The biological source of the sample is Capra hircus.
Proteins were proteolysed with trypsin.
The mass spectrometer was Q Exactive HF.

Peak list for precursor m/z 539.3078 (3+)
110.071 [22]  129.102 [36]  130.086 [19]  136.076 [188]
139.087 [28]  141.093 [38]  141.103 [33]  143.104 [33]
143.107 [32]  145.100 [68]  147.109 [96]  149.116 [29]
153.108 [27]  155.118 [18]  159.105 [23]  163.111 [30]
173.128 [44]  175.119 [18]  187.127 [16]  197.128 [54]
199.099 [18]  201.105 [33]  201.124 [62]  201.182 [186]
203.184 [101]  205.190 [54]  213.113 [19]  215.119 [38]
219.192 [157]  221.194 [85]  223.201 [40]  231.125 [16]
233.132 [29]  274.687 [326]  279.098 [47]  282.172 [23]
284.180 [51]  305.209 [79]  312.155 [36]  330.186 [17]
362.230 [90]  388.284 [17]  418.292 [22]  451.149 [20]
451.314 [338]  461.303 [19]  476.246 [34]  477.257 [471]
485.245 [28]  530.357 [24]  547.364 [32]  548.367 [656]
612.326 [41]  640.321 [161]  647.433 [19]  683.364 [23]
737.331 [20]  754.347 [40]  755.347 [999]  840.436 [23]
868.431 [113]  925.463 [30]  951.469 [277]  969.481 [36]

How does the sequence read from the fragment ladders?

The uncharged mass of the precursor at m/z 539.3078 (3+) is 1614.902 Da.

With water plus a proton (19.018) as the starting point, the y ladder from the C-terminus reads:
y1 451.314: +432.296 = K(+304.21)
y2 548.367: +97.053 = P
y3 647.433: +99.066 = V
The last y ion falls 968.48 short of MH+, which corresponds to residues not identified by this step

b ladder, read from the N-terminal end, beginning with a proton (1.007):
b1 362.230: +361.223 = G with the terminal +304.21
b2 477.257: +115.027 = D
b3 640.321: +163.064 = Y
b4 755.347: +115.026 = D
b5 868.431: +113.084 = L/I
b6 969.481: +101.050 = T
MH+ minus water minus the last b ion: 628.42 = residues not identified by this step

The spectrum matches (+304.21)-GDYDITVPK(+304.21), whose calculated mass is 1614.908 Da. Caveat: nothing in these steps tells L from I.

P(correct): 99%
Fragment matches: 755.347 is b4, 548.367 is y2, 477.257 is b2, 451.314 is y1, 274.687 is y2(2+), 951.469 is b6-H2O, 136.076 is imm(Y), 640.321 is b3, 868.431 is b5, 362.230 is b1, 305.209 is intact tag, 201.124 is int. TV, 197.128 is int. VP, 279.098 is int. DY, 173.128 is int. TV-CO, 612.326 is a3, 969.481 is b6, 530.357 is y2-H2O, 840.436 is a5, 737.331 is b4-H2O, 647.433 is y3